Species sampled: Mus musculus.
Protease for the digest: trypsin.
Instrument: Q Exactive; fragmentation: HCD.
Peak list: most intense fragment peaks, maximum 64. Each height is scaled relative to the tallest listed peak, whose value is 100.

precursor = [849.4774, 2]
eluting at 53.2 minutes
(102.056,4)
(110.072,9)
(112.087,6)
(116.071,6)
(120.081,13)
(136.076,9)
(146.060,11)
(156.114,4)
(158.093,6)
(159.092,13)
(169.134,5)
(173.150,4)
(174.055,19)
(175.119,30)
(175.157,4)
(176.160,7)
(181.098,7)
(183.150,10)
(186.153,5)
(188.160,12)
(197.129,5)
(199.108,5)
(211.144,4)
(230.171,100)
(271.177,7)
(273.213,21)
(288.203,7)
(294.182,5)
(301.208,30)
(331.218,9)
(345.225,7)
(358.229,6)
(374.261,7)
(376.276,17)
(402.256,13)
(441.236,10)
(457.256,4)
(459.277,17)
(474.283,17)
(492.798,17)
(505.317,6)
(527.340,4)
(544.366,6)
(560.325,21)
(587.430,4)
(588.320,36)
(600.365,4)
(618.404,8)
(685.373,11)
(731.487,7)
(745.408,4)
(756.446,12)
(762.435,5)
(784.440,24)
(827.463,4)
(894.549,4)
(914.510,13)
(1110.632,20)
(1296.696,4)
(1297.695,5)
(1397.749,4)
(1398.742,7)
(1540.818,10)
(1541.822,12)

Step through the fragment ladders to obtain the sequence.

The precursor's neutral mass is 1696.940 Da, given m/z 849.4774 and charge 2+.

Beginning at water plus a proton (19.018), read the y ions from the C-terminus:
y1 175.119: +156.101 = R
y2 288.203: +113.084 = L/I
y3 474.283: +186.080 = W
y ion 914.510: +440.227 = a gap, not read here
y ion 1110.632: +196.122 = possibly P + V (order not shown)
y ion 1296.696: +186.064 = possibly W, or A + D, or E + G (order not shown)
y ion 1397.749: +101.053 = T
Last y -> MH+ (whole peptide): 300.20 = A with the terminal +229.16

For the b series, read from the N-terminus and start from a proton (1.007):
b1 301.208: +300.201 = A with the terminal +229.16
b2 402.256: +101.048 = T
b3 459.277: +57.021 = G
b4 588.320: +129.043 = E
b5 685.373: +97.053 = P
b6 784.440: +99.067 = V

Together the steps give [TMT6plex]-ATGEPV[gap 440.227]WLR, with each open stretch written as its mass. L is written for L/I.

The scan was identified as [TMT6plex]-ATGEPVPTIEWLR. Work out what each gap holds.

440.227 Da is PTIE, whose residues add up to 440.227.
Calculated mass 1696.935 Da; observed 1696.940 Da.

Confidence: 99%
Peak identities: y1 = 175.119, y2 = 288.203, y3 = 474.283, y7 = 914.510, y9 = 1110.632, y11 = 1296.696, y12 = 1397.749, b1 = 301.208, b2 = 402.256, b3 = 459.277, b4 = 588.320, b5 = 685.373, b6 = 784.440, y1-NH3 = 158.093, y2-NH3 = 271.177, y3-NH3 = 457.256, a1 = 273.213, a2 = 374.261, a4 = 560.325, a6 = 756.446, int(PVP) = 294.182, int(PTIE) = 441.236, immonium E = 102.056, immonium R-NH3 = 112.087, immonium W = 159.092, tag ion = 230.171, y11 isotope = 1297.695, y12 isotope = 1398.742